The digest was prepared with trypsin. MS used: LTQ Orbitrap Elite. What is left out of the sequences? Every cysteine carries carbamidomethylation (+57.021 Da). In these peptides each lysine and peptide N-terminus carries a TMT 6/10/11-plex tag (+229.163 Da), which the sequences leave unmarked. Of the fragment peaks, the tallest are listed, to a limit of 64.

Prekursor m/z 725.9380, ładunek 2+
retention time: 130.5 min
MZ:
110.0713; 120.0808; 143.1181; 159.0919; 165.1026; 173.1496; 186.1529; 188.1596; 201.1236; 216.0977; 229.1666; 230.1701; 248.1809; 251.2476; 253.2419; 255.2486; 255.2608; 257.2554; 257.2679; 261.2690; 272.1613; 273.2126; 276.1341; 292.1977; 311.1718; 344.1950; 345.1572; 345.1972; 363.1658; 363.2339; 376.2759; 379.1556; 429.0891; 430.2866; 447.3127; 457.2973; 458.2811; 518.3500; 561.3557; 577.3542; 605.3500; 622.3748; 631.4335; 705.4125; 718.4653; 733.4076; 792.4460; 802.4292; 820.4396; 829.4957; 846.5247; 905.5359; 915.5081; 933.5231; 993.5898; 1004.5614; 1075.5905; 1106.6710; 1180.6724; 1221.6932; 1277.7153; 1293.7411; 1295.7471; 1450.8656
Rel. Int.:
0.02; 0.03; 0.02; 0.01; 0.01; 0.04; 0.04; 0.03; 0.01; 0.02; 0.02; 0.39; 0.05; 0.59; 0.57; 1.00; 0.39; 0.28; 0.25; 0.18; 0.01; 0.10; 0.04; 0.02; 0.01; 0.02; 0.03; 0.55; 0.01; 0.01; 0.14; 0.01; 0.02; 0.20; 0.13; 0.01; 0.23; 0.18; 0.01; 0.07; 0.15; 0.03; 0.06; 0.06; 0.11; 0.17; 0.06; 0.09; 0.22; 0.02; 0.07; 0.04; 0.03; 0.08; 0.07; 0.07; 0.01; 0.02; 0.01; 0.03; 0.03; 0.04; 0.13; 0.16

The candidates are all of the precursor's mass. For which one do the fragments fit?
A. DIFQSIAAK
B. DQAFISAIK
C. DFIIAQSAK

Answer A: DIFQSIAAK. Per candidate, the matched b and y ions number 16 for A, 4 for B and 8 for C.

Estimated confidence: 0.99
Peak annotations: b1 345.1972, whole tag 230.1701, b2 458.2811, b5 820.4396, a2 430.2866, y3 518.3500, b4 733.4076, p 1450.8656, b3 605.3500, y1 376.2759, y2 447.3127, y5 718.4653, b5-H2O 802.4292, b6 933.5231, b7 1004.5614, y6 846.5247, a3 577.3542, y7 993.5898, a5 792.4460, a4 705.4125, y4 631.4335, imm(F) 120.0808, b6-H2O 915.5081, internal FQS-H2O 345.1572, y8 1106.6710, y6-NH3 829.4957, internal FQS 363.1658, b8 1075.5905, internal SIA 272.1613